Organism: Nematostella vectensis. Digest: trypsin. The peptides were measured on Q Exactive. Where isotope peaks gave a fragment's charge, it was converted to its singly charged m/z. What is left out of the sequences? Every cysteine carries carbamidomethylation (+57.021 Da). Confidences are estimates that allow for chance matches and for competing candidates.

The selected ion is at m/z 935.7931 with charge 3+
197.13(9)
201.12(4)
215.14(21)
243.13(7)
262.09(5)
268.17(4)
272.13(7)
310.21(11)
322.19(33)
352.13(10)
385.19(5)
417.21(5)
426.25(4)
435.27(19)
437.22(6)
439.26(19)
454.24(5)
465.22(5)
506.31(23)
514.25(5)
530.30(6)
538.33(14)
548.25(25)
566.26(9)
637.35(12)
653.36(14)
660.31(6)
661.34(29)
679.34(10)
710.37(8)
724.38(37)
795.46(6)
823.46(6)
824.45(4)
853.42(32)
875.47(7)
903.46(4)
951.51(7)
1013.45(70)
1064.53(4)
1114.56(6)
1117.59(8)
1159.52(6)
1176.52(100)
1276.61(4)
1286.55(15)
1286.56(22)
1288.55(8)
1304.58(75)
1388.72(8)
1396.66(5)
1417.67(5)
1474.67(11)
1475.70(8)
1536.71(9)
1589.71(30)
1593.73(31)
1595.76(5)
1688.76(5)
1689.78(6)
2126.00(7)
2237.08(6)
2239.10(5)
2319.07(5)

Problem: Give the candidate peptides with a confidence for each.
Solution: TIMGYLPVLEVDGIQYCESMAIFR
Reliability: 0.99

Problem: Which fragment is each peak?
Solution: b2-H2O (197.13); b2 (215.14); int LE (243.13); int VDG (272.13); int LPV (310.21); y2 (322.19); int MGY (352.13); b4-H2O (385.19); y3 (435.27); int PVLE (439.26); int IMGY (465.22); y4 (506.31); b5-H2O (548.25); b5 (566.26); y5 (637.35); b6-H2O (661.34); b6 (679.34); y6 (724.38); y7 (853.42); b8 (875.47); y8 (1013.45); b10 (1117.59); y9 (1176.52); y10-H2O (1286.56); y10 (1304.58); b13 (1388.72); y11 (1417.67); y12 (1474.67); y13 (1589.71); y14 (1688.76)

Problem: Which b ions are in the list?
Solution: b2, b5, b6, b8, b10 and b13.

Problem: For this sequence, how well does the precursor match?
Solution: The deviation from the calculated m/z of 935.7935 is -0.4 ppm.

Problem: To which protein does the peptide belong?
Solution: glutathione transferase (NEMVEDRAFT_v1g236609, A7RT47), residues 48 to 71.

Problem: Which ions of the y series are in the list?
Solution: y2, y3, y4, y5, y6, y7, y8, y9, y10, y11, y12, y13 and y14.